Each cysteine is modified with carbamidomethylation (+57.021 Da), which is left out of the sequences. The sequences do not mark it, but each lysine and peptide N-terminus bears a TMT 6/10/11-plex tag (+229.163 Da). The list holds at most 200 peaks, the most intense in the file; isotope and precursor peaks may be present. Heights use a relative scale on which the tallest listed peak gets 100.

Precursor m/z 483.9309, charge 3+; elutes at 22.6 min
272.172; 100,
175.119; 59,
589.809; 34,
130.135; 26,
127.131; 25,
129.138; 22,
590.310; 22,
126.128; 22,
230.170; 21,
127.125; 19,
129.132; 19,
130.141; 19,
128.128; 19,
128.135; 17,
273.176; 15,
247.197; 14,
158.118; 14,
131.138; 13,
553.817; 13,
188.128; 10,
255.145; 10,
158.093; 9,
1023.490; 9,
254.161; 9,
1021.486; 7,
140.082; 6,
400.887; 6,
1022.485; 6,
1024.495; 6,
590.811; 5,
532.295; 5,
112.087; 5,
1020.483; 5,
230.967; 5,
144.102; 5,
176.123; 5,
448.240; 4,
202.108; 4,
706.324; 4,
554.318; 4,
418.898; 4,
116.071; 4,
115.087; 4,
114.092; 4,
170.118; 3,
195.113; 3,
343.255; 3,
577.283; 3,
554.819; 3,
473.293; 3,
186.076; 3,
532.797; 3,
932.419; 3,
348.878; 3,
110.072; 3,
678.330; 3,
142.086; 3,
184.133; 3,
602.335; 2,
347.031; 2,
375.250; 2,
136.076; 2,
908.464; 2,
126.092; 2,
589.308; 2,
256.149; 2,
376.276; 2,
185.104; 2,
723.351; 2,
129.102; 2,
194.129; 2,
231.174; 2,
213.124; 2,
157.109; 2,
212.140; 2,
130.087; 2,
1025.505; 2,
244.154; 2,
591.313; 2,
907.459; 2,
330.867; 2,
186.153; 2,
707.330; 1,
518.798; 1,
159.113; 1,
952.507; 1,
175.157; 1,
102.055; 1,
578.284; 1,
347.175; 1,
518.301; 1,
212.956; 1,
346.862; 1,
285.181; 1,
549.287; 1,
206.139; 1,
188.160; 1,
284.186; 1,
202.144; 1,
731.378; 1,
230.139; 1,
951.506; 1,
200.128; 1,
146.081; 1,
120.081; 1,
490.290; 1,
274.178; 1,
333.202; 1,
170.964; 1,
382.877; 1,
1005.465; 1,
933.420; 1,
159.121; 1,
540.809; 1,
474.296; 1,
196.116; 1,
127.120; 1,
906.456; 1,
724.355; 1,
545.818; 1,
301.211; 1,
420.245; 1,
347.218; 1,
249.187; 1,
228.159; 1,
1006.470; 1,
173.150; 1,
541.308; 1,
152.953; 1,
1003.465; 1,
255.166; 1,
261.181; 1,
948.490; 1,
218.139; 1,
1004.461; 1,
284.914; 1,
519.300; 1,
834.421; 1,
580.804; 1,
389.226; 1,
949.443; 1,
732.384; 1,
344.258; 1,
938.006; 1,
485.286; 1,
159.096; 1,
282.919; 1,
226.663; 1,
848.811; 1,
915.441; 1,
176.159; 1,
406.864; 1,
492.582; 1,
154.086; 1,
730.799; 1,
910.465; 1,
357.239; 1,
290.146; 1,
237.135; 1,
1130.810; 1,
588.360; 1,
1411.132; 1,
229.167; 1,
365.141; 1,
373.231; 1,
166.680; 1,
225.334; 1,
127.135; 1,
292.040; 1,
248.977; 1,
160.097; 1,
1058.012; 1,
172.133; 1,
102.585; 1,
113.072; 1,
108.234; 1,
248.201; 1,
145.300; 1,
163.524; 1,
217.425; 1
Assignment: W[+31.9898]EEKDPR - 0.90
Modifications: dioxidation on W1
Monoisotopic mass: 1448.7665 Da
Precursor mass error: +3.0 ppm
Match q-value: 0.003
From protein: NADH dehydrogenase [ubiquinone] 1 alpha subcomplex subunit 8 (Ndufa8, Q9DCJ5)
Position in protein: 48-54
Species: Mus musculus
Measured neutral mass: 1448.771 Da
Order not fixed by the main ion series: none
Assignments:
ion	m/z
imm E	102.055
imm R-NH3	112.087
tag reporter	126.128
tag reporter	127.120
tag reporter	127.125
tag reporter	127.131
tag reporter	127.135
tag reporter	128.128
tag reporter	128.135
tag reporter	129.132
tag reporter	129.138
tag reporter	130.135
tag reporter	130.141
tag reporter	131.138
y1-H2O	157.109
y1-NH3	158.093
y1-NH3 iso1	159.096
y1	175.119
y1 iso1	176.123
whole tag	230.170
whole tag iso1	231.174
y2-H2O	254.161
y2-NH3	255.145
y2-H2O iso1	255.166
y2-NH3 iso1	256.149
y2	272.172
y2 iso1	273.176
y2 iso2	274.178
a1	420.245
b1	448.240
internal KD	473.293
internal KD iso1	474.296
b4 2+	532.295
b4 2+ iso1	532.797
a2	549.287
b2	577.283
b2 iso1	578.284
b5-H2O 2+	580.804
b5 2+	589.809
b5 2+ iso1	590.310
b5 2+ iso2	590.811
b5 2+ iso3	591.313
internal EKD	602.335
a3	678.330
b3	706.324
b3 iso1	707.330
internal EEKD	731.378
internal EEKD iso1	732.384

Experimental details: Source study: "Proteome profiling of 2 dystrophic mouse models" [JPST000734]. Sample species: Mus musculus. The sample: strain: C57BL/6 background; material: tibialis anterior muscle; health: mixed: healthy and Duchenne muscular dystrophy models; time: 80 weeks of age; multiplexed genotypes: wild type, mdx, mdx52 (3 mice each); fraction: IEF fraction 59. Digested with trypsin. The peptide ions were fragmented by HCD; the mass spectrometer was Q Exactive.